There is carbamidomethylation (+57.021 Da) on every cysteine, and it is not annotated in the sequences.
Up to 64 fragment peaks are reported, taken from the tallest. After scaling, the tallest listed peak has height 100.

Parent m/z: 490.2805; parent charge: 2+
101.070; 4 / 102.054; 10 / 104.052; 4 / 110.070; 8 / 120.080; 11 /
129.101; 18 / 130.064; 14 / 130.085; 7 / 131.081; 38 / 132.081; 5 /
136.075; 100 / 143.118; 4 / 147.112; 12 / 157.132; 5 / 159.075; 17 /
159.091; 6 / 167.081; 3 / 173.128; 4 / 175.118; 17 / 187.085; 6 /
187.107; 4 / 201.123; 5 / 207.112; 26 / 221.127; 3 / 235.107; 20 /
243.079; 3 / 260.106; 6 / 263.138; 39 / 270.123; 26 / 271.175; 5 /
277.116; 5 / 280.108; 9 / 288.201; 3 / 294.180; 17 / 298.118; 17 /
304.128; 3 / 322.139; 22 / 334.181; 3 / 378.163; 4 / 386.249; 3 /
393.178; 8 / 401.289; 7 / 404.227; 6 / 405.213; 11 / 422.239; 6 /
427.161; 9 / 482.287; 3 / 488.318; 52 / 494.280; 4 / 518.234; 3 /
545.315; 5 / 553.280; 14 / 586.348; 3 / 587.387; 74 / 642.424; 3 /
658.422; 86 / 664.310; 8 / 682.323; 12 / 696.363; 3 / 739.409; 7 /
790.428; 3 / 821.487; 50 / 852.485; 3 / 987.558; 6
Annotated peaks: 136.075 imm. Y, 658.422 y6, 587.387 y5, 488.318 y4, 821.487 y7, 131.081 a2, 207.112 internal-AY-CO, 322.139 b3, 235.107 internal-AY, 175.118 y1, 159.075 b2, 405.213 internal-AYAV, 393.178 b4, 401.289 y3, 271.175 y2-NH3, 201.123 internal-SL, 187.107 internal-VS, 173.128 internal-SL-CO, 304.128 b3-H2O, 288.201 y2
Matches:
1. SAYAVSLLR [99%]
PTMs: none; Elemental formula: C44H74N12O13; Calculated monoisotopic mass: 978.5498 Da; Intensity explained: 61%; Organism: Homo sapiens; Precursor neutral mass: 978.546 Da; Order taken from the database: S1-A2

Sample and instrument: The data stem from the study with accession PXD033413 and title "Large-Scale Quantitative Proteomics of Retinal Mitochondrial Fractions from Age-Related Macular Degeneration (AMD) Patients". The analysed material came from Homo sapiens. Conditions of this sample: material: retinal pigment epithelium, organelle-enriched fraction; clinical group: no AMD (Minnesota Grading System stage 1). The digesting enzyme was trypsin. The measurements were made on Orbitrap Fusion Lumos.